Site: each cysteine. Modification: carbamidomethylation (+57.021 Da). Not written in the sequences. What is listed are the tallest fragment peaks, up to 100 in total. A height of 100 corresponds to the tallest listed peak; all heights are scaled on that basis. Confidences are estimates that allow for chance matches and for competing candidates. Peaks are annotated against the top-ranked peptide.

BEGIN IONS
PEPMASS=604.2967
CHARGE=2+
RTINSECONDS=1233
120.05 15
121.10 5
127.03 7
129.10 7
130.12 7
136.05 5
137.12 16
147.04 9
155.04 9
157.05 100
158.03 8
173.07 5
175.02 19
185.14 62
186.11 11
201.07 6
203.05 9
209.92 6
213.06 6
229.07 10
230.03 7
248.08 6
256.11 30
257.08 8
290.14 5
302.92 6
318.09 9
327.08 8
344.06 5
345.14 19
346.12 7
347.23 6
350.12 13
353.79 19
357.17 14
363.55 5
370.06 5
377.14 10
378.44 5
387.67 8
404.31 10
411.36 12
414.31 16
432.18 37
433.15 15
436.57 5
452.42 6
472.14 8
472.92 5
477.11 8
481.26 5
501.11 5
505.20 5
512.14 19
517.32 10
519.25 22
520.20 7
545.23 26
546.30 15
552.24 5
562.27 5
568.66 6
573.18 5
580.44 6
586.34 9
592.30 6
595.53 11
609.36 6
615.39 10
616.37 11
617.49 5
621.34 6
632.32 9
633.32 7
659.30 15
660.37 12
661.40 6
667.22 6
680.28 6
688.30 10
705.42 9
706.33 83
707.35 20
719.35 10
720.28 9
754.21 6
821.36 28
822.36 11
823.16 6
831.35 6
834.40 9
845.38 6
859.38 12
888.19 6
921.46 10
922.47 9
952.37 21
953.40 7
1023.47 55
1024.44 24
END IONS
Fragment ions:
| m/z | ion |
|---|---|
| 155.04 | y1+ +K[+8.0142] |
| 357.17 | y3+ +TT |
| 472.14 | y4+ +D |
| 609.36 | y5+ +H |
| 706.33 | y6+ +P |
| 353.79 | y6++ |
| 821.36 | y7+ +D |
| 411.36 | y7++ |
| 1023.47 | y9+ +AM |
| 185.14 | b2+ +AI |
| 137.12 | y1-H2O+ |
| 592.30 | y5-NH3+ |
| 688.30 | y6-H2O+ |
| 157.05 | a2+ |
| 256.11 | y2+ or b3+ |
| 952.37 | y8+ or b9+ |
| 595.53 | precursor-H2O++ |
| 707.35 | y6+ 13C |
| 822.36 | y7+ 13C |
| 1024.44 | y9+ 13C |
Candidate sequences:
1) AIAMDPHDTTK[+8.0142], 0.99
Chemical formula: C44[13C]6H82N12[15N]2O18S | Calculated monoisotopic mass: 1206.5794 Da | Mass error: -0.5 ppm | Share of listed intensity explained: 43% | Protein: NADH-cytochrome b5 reductase 1 (CBR1, P38626) | Precursor neutral mass: 1206.579 Da | Residues whose order the peaks leave open: A1-I2, A3-M4

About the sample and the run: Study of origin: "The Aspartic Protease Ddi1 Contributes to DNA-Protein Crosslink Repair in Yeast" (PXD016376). The analysed material came from Saccharomyces cerevisiae. For digestion, trypsin was used. Instrument and fragmentation method: Orbitrap Fusion, HCD. Fragment m/z values are accurate only to about 0.5.